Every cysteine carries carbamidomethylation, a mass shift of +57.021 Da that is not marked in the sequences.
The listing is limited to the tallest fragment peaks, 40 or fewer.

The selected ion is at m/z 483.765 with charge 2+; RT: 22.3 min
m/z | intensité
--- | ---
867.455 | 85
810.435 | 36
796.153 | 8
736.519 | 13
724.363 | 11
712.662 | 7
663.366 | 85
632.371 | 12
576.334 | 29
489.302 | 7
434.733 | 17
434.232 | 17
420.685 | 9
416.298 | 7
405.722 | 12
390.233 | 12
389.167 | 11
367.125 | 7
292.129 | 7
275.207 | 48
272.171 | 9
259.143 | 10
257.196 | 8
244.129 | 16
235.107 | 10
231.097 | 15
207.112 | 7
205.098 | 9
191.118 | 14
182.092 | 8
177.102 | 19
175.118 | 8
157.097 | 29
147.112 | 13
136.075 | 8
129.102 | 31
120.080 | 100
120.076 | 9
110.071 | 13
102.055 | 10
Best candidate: VGFSSVDKK
Confidence: confident
Modifications: none | Elemental formula: C43H71N11O14 | Matched intensity: 77% | Bond coverage: 8 of 8 | Protein's organism: Flavobacterium johnsoniae | Observed mass: 965.515 Da | Order not fixed by the main ion series: none
Marked peaks: 147.112 [y1+], 275.207 [y2+], 390.233 [y3+], 489.302 [y4+], 576.334 [y5+], 663.366 [y6+], 810.435 [y7+], 405.722 [y7++], 867.455 [y8+], 434.232 [y8++], 157.097 [b2+], 257.196 [y2-H2O+], 129.102 [a2+], 177.102 [GF-CO internal], 205.098 [GF internal], 207.112 [FS-CO internal], 235.107 [FS internal], 244.129 [DK internal], 292.129 [GFS internal], 389.167 [SSVD internal], 120.080 [Imm-F], 434.733 [y8++ isotope]

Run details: Origin (species): Flavobacterium johnsoniae UW101. Conditions of this sample: strain: UW101; extract: SDS-PAGE gel bands, trypsin digest. Protein cleavage by trypsin. Instrument = Orbitrap Fusion Lumos.